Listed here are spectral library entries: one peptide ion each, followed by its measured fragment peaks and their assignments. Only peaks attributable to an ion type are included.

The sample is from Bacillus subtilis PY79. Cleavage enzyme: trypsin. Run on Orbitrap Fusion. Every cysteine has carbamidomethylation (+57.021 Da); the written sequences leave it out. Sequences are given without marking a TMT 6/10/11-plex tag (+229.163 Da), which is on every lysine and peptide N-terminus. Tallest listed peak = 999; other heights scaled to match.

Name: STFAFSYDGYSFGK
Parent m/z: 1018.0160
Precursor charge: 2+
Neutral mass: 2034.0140
#mass,RA,Annotation
120.081,89,Imm-F
136.076,99,Imm-Y
230.170,999,intact tag
289.208,91,a1
317.203,204,b1
376.276,232,y1
390.256,84,a2
400.240,40,b2-H2O
418.251,274,b2
433.298,270,y2
537.325,182,a3
547.306,42,b3-H2O
565.320,346,b3
580.367,104,y3
608.361,68,a4
636.357,416,b4
667.400,185,y4
755.432,88,a5
783.429,171,b5
830.462,53,y5
870.457,139,b6
887.486,239,y6
1002.509,62,y7
1148.549,133,b8
//
Confidence: 99%

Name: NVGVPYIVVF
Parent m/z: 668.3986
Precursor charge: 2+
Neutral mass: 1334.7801
#mass,RA,Annotation
120.081,112,Imm-F
136.076,28,Imm-Y
166.087,37,y1
171.150,44,VV-CO internal
185.165,10,IV-CO internal
199.145,19,VV internal
213.160,11,IV internal
230.171,106,intact tag
233.129,92,PY-CO internal
261.124,103,PY internal
265.156,39,y2
344.214,55,b1
346.214,25,y3-H2O
374.209,45,PYI internal
415.288,28,a2
443.283,69,b2
500.305,293,b3
571.379,166,a4
599.374,999,b4
696.427,132,b5
831.495,164,a6
859.490,826,b6
944.579,54,a7
972.574,198,b7
1071.642,26,b8
//
Confidence: 99%